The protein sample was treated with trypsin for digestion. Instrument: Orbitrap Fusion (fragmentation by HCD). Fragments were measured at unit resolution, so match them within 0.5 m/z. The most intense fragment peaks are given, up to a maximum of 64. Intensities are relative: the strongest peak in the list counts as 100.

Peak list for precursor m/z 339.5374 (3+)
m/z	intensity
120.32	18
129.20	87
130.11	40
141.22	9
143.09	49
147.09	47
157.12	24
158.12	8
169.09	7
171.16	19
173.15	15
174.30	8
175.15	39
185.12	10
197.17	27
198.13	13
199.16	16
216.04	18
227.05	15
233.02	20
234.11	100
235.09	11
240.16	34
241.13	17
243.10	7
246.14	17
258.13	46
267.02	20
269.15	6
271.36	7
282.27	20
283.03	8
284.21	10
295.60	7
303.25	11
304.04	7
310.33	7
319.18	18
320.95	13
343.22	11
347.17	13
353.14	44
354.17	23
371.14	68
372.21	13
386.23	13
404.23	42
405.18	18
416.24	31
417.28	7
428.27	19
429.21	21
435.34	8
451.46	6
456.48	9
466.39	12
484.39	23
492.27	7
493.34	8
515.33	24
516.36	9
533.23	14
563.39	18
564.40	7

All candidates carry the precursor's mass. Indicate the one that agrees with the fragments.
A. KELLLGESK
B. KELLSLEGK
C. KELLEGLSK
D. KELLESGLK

Selected: C, KELLEGLSK.

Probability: 99%
Assignments: 234.11 is y2 | 371.14 is b3 | 147.09 is y1 | 258.13 is b2 | 404.23 is y4 | 240.16 is b2-H2O | 484.39 is b4 | 533.23 is y5 | 372.21 is b3+i | 347.17 is y3 | 343.22 is a3